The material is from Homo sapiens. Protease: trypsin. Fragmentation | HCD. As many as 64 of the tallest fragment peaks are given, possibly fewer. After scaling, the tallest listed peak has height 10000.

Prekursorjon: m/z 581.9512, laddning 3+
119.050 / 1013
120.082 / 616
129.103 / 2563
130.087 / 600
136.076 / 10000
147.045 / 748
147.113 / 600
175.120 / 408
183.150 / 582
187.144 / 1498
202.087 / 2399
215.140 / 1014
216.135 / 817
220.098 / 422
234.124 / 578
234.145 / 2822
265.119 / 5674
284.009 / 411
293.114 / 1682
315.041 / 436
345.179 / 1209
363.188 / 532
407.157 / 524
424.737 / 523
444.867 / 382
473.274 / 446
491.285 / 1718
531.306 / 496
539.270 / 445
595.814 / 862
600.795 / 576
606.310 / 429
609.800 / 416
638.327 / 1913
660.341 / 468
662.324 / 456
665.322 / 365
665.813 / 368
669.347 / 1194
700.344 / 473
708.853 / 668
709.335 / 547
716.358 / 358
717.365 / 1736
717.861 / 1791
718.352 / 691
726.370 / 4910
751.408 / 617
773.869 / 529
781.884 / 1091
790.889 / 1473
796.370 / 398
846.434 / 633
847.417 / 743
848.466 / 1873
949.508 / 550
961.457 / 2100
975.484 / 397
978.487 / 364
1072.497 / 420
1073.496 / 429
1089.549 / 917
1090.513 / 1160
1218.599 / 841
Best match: YENFIRWEDKESK
Assignment confidence: 99%
Other possibilities: none close
Mods: none
Calculated mass: 1742.8264 Da
Precursor mass error: +3.1 ppm
Matched intensity: 60%
Protein's organism: Homo sapiens
Neutral mass: 1742.832 Da
Order not fixed by the main ion series: R6-E8
Explained peaks: 136.076 imm Y, 265.119 a2+, 726.370 y11++, 234.145 y2+, 129.103 y1-H2O+, 717.861 y11-NH3++, 717.365 y11-H2O++, 491.285 y4+, 293.114 b2+, 790.889 y12++, 345.179 y3-H2O+, 669.347 y10++, 781.884 y12-H2O++, 595.814 y9++, 216.135 y2-H2O+, 120.082 imm F, 130.087 y1-NH3+, 147.113 y1+, 363.188 y3+, 407.157 b3+, 531.306 int NFIR, 660.341 y10-H2O++, 473.274 y4-H2O+, 539.270 y8++, 606.310 y5+